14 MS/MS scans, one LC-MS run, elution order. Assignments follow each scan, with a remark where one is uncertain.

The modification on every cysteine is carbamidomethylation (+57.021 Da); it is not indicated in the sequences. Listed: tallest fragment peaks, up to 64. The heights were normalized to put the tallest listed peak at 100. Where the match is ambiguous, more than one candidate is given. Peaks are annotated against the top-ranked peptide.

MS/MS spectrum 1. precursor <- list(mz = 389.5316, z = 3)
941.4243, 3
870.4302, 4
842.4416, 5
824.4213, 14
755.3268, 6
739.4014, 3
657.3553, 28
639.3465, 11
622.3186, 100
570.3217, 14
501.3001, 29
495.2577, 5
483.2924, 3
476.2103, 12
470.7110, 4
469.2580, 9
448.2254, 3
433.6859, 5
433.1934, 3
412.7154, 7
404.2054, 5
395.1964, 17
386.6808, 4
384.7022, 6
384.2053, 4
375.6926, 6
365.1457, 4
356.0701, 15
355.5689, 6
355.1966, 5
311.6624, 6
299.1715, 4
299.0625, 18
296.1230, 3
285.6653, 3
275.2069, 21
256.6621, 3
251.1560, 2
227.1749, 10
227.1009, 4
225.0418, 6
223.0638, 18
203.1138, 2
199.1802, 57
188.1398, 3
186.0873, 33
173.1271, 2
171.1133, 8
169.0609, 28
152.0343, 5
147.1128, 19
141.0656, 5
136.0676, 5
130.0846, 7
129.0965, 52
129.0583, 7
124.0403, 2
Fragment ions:
- y1 +K, 147.1128
- y2 +K, 275.2069
- y4 +PE, 501.3001
- y4 2+, 251.1560
- y6 +SS[+79.9663], 755.3268
- y8 2+ +GQ, 470.7110
- b2 +IL, 227.1749
- y1-NH3, 130.0846
- y4-H2O, 483.2924
- y5-H3PO4, 570.3217
- y5-H3PO4 2+, 285.6653
- y6-H3PO4, 657.3553
- y7-H2O 2+, 433.1934
- y7-NH3 2+, 433.6859
- y8-H3PO4, 842.4416
- a2, 199.1802
- internal LGQ, 299.1715
- internal PEK, 355.1966
Match: ILGQSS[+79.9663]PEKK
Chance of being right: 0.98
Mass error: -1.2 ppm
Matched intensity: 33%

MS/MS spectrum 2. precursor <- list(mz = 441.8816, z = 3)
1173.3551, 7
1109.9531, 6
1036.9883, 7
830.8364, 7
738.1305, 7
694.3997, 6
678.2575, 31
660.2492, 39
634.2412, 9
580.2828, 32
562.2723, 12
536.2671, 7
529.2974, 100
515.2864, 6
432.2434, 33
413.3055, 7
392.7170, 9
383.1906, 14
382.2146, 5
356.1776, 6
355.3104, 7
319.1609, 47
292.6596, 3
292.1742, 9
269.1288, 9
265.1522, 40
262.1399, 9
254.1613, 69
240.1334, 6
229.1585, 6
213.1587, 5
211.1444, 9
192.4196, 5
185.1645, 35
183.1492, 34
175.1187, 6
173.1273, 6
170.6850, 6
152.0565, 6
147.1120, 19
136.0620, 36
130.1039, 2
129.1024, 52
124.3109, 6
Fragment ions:
- y1 +K, 147.1120
- y2 +D, 262.1399
- y3 +G, 319.1609
- y4 +L, 432.2434
- y5 +P, 529.2974
- y5 2+, 265.1522
- b2 +RP, 254.1613
- y1-H2O, 129.1024
- b6-H2O, 678.2575
- internal PL-CO, 183.1492
- internal PL, 211.1444
- internal PLGD, 383.1906
- y1-H2O isotope, 130.1039
Match: RPSS[+79.9663]TSVPLGDK
Chance of being right: 0.35
Not ruled out: RPS[+79.9663]STSVPLGDK (confidence 0.25); RPSST[+79.9663]SVPLGDK (confidence 0.25); RPSSTS[+79.9663]VPLGDK (confidence 0.15)
The peaks do not settle the modification site.

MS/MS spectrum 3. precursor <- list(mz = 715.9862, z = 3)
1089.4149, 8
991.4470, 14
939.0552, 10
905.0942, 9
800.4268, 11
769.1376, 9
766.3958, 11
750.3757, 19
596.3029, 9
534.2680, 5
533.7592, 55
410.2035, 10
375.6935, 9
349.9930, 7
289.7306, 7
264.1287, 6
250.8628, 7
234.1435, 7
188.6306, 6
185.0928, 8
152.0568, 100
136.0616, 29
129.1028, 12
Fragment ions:
- y2 +SK, 234.1435
- y5 +SQF, 596.3029
- y7 +PG, 750.3757
- y7 2+, 375.6935
- y10 +GDS[+79.9663], 1089.4149
- b8, 800.4268
- y1-H2O, 129.1028
- y8-H3PO4 2+, 410.2035
- y10-H3PO4, 991.4470
Match: KASLQSGQEGAGDS[+79.9663]PGSQFSK
Chance of being right: 0.90
Mass error: -0.4 ppm
Matched intensity: 27%

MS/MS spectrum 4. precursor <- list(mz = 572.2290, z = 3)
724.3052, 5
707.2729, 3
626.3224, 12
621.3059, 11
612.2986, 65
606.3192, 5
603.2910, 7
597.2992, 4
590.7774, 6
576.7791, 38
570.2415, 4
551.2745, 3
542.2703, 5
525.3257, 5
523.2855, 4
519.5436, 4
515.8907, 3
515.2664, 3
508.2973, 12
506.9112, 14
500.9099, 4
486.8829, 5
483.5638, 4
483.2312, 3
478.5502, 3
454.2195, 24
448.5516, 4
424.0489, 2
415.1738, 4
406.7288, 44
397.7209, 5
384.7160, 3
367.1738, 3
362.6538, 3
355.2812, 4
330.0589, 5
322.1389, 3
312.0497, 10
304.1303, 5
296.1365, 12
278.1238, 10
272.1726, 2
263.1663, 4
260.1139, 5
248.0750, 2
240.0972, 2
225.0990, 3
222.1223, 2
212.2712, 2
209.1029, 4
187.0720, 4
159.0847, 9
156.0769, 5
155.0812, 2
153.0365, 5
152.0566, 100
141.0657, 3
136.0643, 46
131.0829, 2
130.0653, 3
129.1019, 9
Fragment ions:
- y2 +PR, 272.1726
- y4 +PR, 525.3257
- y4 2+, 263.1663
- y6 2+ +WT, 406.7288
- y12 3+, 519.5436
- b3 +ASH, 296.1365
- b4 +A, 367.1738
- y4-NH3, 508.2973
- y6-H2O 2+, 397.7209
- y9-H3PO4 2+, 542.2703
- b2-H2O, 141.0657
- b3-H2O, 278.1238
- a2, 131.0829
Match: ASHAS[+79.9663]S[+79.9663]SDWTPRPR
Chance of being right: 0.35
Not ruled out: ASHAS[+79.9663]SS[+79.9663]DWTPRPR (confidence 0.25); AS[+79.9663]HAS[+79.9663]SSDWTPRPR (confidence 0.15); AS[+79.9663]HASS[+79.9663]SDWTPRPR (confidence 0.05)
The peaks do not settle the modification site.

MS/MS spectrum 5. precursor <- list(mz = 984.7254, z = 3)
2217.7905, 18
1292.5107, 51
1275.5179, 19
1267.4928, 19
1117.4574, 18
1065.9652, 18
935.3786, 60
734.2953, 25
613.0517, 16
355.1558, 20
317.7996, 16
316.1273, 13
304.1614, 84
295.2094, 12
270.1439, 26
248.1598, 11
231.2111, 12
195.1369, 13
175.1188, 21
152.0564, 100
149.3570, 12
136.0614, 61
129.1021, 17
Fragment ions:
- y1 +R, 175.1188
- y2 +E, 304.1614
- y8, 935.3786
- y11 +PEM, 1292.5107
- b23 2+, 1267.4928
- b3-H2O, 270.1439
- internal SNN, 316.1273
Match: SSLSNNECGSLDKTS[+79.9663]PEMSNSNNDER
Chance of being right: 0.35
Not ruled out: SSLSNNECGS[+79.9663]LDKTSPEMSNSNNDER (confidence 0.05); SS[+79.9663]LSNNECGSLDKTSPEMSNSNNDER (confidence 0.05); S[+79.9663]SLSNNECGSLDKTSPEMSNSNNDER (confidence 0.05)
The peaks do not settle the modification site.

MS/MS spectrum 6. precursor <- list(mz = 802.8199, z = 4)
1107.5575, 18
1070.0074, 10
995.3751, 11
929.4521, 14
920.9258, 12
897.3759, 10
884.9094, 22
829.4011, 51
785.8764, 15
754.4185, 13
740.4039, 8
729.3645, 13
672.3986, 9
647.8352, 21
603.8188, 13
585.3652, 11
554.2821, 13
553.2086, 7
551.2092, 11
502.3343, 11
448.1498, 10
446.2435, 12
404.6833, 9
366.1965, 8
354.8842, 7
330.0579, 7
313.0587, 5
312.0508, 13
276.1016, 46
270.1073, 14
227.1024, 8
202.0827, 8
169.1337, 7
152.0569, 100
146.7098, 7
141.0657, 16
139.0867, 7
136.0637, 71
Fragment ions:
- y4, 502.3343
- y6 +HD, 754.4185
- y7 2+ +H, 446.2435
- y9 +SE, 1107.5575
- y9 2+, 554.2821
- y10 2+ +V, 603.8188
- y13 2+ +NYS, 785.8764
- y14 2+ +S, 829.4011
- y16 2+ +AE, 929.4521
- y15-H2O 2+, 884.9094
- y16-NH3 2+, 920.9258
- b2-H3PO4, 141.0657
- b3-H3PO4, 270.1073
Match: GT[+79.9663]EPS[+79.9663]TDGETSEAESNYSVSEHHDTILR
Chance of being right: 0.20
Not ruled out: GT[+79.9663]EPSTDGETS[+79.9663]EAESNYSVSEHHDTILR (confidence 0.15); GT[+79.9663]EPSTDGET[+79.9663]SEAESNYSVSEHHDTILR (confidence 0.15); GT[+79.9663]EPST[+79.9663]DGETSEAESNYSVSEHHDTILR (confidence 0.10)
The peaks do not settle the modification site.

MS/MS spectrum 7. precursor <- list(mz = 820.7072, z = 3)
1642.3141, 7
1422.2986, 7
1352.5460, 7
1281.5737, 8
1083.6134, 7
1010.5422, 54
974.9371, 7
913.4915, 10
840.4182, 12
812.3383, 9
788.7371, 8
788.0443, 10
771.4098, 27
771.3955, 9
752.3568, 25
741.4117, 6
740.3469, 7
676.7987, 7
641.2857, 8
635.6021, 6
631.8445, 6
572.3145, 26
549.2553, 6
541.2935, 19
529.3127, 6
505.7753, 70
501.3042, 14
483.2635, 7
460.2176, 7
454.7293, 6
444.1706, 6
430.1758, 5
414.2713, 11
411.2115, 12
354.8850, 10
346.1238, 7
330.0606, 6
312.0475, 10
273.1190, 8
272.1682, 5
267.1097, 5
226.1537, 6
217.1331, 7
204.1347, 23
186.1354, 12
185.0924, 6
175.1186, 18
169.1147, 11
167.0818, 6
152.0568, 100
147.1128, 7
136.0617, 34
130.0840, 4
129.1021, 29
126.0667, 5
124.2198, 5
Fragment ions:
- y1 +K, 147.1128
- y2 +G, 204.1347
- y4 +PL, 414.2713
- y5 +S, 501.3042
- y8 +FQH, 913.4915
- y9 +P, 1010.5422
- y9 2+, 505.7753
- y10 2+ +A, 541.2935
- b2 +KP, 226.1537
- y1-H2O, 129.1021
- y1-NH3, 130.0840
- b8-H3PO4, 752.3568
- b13-H3PO4 2+, 641.2857
- b14-H3PO4 2+, 676.7987
- b19-H3PO4 2+, 974.9371
- p-H3PO4 3+, 788.0443
- internal TED, 346.1238
Match: KPGDGEVS[+79.9663]PSTEDAPFQHSPLGK
Chance of being right: 0.80
Not ruled out: KPGDGEVSPS[+79.9663]TEDAPFQHSPLGK (confidence 0.05)
The peaks do not settle the modification site.

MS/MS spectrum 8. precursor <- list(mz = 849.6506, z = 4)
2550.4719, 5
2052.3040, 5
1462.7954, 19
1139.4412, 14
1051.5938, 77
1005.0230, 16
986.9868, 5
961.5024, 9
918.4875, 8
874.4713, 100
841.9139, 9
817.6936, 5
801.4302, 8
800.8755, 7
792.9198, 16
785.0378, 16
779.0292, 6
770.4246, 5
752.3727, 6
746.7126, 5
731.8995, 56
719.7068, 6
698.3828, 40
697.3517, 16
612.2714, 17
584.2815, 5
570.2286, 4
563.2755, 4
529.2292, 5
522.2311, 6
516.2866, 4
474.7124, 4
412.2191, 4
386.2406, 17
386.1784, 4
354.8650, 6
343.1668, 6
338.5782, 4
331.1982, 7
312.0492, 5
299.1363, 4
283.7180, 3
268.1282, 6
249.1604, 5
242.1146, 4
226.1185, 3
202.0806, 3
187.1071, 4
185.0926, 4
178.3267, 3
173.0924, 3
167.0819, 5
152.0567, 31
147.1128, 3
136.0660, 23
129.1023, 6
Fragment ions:
- y1 +K, 147.1128
- y4 +PAA, 386.2406
- y7 +PSQ, 698.3828
- y10 +PQK, 1051.5938
- y14, 1462.7954
- y14 2+, 731.8995
- y17 2+ +PST, 874.4713
- y19 2+ +SS, 961.5024
- y20 2+ +S, 1005.0230
- b2 +AT, 173.0924
- y1-H2O, 129.1023
- b3-H3PO4, 242.1146
- b11-H2O, 1139.4412
- internal SP-H2O, 167.0819
- internal SP, 185.0926
- internal VS, 187.1071
- internal SN, 202.0806
- internal PQ, 226.1185
- internal PSN, 299.1363
- internal PSNI, 412.2191
Match: ATS[+79.9663]PLCTSTASMVSSSPSTPSNIPQKPSQPAAK
Chance of being right: 0.75

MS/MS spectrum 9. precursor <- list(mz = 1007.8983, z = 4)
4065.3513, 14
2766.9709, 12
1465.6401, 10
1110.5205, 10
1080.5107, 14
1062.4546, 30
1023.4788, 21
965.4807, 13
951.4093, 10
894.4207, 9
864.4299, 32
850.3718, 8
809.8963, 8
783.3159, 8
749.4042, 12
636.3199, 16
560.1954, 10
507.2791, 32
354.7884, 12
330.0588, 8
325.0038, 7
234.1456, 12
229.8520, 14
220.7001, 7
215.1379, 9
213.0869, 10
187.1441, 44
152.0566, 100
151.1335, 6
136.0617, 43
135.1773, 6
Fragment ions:
- y2 +SK, 234.1456
- y5 +TTA, 507.2791
- y6 +E, 636.3199
- y7 +L, 749.4042
- y8 +D, 864.4299
- y9 +T, 965.4807
- y10 +D, 1080.5107
- b2 +TI, 215.1379
- b9, 1023.4788
- b10 +S, 1110.5205
- b14-NH3 2+, 783.3159
- a2, 187.1441
- internal PD, 213.0869
Match: TINNQHSVESQDNDQPDYDS[+79.9663]VAS[+79.9663]DEDTDLETTASK
Chance of being right: 0.35
Not ruled out: TINNQHSVESQDNDQPDY[+79.9663]DS[+79.9663]VASDEDTDLETTASK (confidence 0.20); TINNQHSVESQDNDQPDY[+79.9663]DSVAS[+79.9663]DEDTDLETTASK (confidence 0.20); TINNQHSVES[+79.9663]QDNDQPDYDS[+79.9663]VASDEDTDLETTASK (confidence 0.05)
The peaks do not settle the modification site.

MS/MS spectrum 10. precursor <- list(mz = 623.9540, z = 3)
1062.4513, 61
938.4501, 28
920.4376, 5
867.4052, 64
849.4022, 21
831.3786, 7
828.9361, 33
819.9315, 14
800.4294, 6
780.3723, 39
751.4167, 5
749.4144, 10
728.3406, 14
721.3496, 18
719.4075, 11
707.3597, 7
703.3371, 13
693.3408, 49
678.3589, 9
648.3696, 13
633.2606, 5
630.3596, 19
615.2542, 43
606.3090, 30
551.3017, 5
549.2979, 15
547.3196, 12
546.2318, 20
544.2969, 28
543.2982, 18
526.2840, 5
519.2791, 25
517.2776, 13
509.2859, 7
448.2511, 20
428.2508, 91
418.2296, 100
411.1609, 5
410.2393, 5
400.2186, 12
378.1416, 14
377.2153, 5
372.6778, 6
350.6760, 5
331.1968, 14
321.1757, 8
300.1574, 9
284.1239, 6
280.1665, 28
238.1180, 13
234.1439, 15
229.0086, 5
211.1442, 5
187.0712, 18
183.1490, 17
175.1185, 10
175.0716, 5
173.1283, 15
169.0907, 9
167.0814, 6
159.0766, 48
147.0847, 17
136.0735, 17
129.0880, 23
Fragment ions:
- y2 +SK, 234.1439
- y3 +S, 321.1757
- y4 +P, 418.2296
- y5 +T, 519.2791
- y6 +S, 606.3090
- y7 +S, 693.3408
- y8 +S, 780.3723
- y9 +S, 867.4052
- y10 +A, 938.4501
- b2 +DA, 187.0712
- b3 +P, 284.1239
- y4-H2O, 400.2186
- y9-H2O, 849.4022
- y10-H2O, 920.4376
- b8-H3PO4, 721.3496
- a2, 159.0766
- internal SS, 175.0716
- internal PI-CO, 183.1490
- internal PI, 211.1442
- internal PIS[+79.9663], 378.1416
- internal PIS[+79.9663]PA, 546.2318
- internal PIS[+79.9663]PAS, 633.2606
Match: DAPIS[+79.9663]PASIASSSSTPSSK
Chance of being right: 0.85
Not ruled out: DAPISPAS[+79.9663]IASSSSTPSSK (confidence 0.10)
The peaks do not settle the modification site.
Mass error: -0.2 ppm
Matched intensity: 45%

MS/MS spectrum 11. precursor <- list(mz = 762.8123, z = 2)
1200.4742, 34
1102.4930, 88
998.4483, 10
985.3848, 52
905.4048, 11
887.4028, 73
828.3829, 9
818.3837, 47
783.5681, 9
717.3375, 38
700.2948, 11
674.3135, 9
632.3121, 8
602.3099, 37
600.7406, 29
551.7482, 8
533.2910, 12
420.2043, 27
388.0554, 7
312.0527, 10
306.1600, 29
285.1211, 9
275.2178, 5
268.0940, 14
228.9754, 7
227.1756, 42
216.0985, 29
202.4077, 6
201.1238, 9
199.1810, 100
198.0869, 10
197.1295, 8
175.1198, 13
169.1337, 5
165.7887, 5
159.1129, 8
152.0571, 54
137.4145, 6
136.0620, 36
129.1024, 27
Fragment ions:
- y1 +R, 175.1198
- y2 +M, 306.1600
- y3 +N, 420.2043
- y4 +L, 533.2910
- y5 +S[+79.9663], 700.2948
- b2 +IL, 227.1756
- y5-H3PO4, 602.3099
- y6-H3PO4, 717.3375
- y7-H3PO4, 818.3837
- y8-H3PO4, 985.3848
- y10-H3PO4, 1200.4742
- y10-H3PO4 2+, 600.7406
- a2, 199.1810
- internal SQ-H2O, 198.0869
- internal LS, 201.1238
- internal SQ, 216.0985
Match: ILSQS[+79.9663]TDS[+79.9663]LNMR
Chance of being right: 0.85
Not ruled out: ILS[+79.9663]QSTDS[+79.9663]LNMR (confidence 0.15)
The peaks do not settle the modification site.
Mass error: +0.5 ppm
Matched intensity: 55%

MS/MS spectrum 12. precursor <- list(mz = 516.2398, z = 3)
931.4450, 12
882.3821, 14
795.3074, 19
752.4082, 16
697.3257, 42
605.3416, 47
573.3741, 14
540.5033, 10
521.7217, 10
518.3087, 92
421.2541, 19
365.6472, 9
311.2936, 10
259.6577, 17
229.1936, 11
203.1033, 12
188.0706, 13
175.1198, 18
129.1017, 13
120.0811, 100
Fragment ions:
- y1 +R, 175.1198
- y3 +FV, 421.2541
- y4 +P, 518.3087
- y4 2+, 259.6577
- y5 +S, 605.3416
- y6 +F, 752.4082
- b7, 795.3074
- b7-H3PO4, 697.3257
- F immonium, 120.0811
Match: S[+79.9663]DSRTPAFSPFVR
Chance of being right: 0.45
Not ruled out: SDSRT[+79.9663]PAFSPFVR (confidence 0.20); SDS[+79.9663]RTPAFSPFVR (confidence 0.20)
The peaks do not settle the modification site.

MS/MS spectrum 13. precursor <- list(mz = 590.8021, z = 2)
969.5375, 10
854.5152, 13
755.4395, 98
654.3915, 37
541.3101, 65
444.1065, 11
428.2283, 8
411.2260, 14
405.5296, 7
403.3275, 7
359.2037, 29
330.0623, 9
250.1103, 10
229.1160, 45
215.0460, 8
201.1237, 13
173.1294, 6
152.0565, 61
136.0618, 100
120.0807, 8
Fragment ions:
- y3 +PSR, 359.2037
- b2 +LD, 229.1160
- y4-H3PO4, 428.2283
- y5-H3PO4, 541.3101
- y6-H3PO4, 654.3915
- y7-H3PO4, 755.4395
- y8-H3PO4, 854.5152
- y9-H3PO4, 969.5375
- b4-H2O, 411.2260
- a2, 201.1237
Match: LDVTILS[+79.9663]PSR
Chance of being right: 0.99
Mass error: -0.3 ppm
Matched intensity: 59%

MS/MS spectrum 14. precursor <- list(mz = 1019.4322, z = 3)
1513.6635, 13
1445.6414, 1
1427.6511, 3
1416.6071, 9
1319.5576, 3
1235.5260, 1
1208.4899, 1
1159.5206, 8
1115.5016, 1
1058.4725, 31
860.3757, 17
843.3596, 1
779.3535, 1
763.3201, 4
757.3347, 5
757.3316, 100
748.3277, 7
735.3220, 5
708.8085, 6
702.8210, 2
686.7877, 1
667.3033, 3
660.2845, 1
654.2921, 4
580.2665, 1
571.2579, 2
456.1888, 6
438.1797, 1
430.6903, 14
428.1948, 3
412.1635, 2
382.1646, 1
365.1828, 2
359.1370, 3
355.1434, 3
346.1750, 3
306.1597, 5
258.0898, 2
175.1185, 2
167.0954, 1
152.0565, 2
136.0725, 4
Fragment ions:
- y1 +R, 175.1185
- y2 +M, 306.1597
- y6, 763.3201
- y6 2+, 382.1646
- y7 +P, 860.3757
- y7 2+, 430.6903
- y9 +PT, 1058.4725
- y10 +T, 1159.5206
- y10 2+, 580.2665
- y11 +C, 1319.5576
- y11 2+, 660.2845
- y12 +P, 1416.6071
- y12 2+, 708.8085
- y13 +P, 1513.6635
- y13 2+, 757.3347
- b7, 779.3535
- y7-NH3, 843.3596
- y10-H2O 2+, 571.2579
- y13-H2O 2+, 748.3277
- b3-H2O, 346.1750
- b12-H3PO4, 1235.5260
- b14-H3PO4, 1445.6414
- internal PC, 258.0898
- internal PPC, 355.1434
- internal PCT, 359.1370
- internal PPCT, 456.1888
- internal PPCTPT, 654.2921
Match: YSLADQTSGDQS[+79.9663]PLPPCTPTPPCAEMR
Chance of being right: 0.75
Not ruled out: YSLADQTS[+79.9663]GDQSPLPPCTPTPPCAEMR (confidence 0.15)
The peaks do not settle the modification site.

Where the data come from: The sample was obtained from Homo sapiens. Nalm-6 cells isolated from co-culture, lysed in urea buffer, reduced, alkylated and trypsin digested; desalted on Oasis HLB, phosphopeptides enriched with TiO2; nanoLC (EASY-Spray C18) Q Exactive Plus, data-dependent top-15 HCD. Conditions of this sample: strain: Nalm-6; material: leukaemia cells isolated from co-culture; health: acute lymphoblastic leukaemia; medium: RPMI 1640 with 10% FBS; extract: phosphopeptides (TiO2 enrichment). Proteins were subjected to digestion with trypsin.